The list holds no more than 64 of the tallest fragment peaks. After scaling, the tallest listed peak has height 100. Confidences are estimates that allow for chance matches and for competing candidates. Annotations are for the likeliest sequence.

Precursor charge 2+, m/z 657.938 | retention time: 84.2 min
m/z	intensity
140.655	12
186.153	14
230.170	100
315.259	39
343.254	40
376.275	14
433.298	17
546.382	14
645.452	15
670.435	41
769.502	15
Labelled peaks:
y1 376.275
y2 433.298
y3 546.382
y4 645.452
b1 343.254
b4 670.435
b5 769.502
a1 315.259
intact tag 230.170
Peptide: (+229.16)-LLVDVIGK(+229.16) 0.99
PTMs: a TMT 6/10/11-plex tag on the N-terminus and a TMT 6/10/11-plex tag on K8
Share of listed intensity explained: 92%
Cleavages seen: 5 of 7
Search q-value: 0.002
Protein's organism: Danio rerio

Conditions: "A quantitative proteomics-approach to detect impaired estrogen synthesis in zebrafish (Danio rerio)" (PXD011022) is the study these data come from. The sample material stems from Danio rerio. Sample details: material: liver; time: 21 days exposure. Protease: trypsin. The experiment used Q Exactive as its mass spectrometer.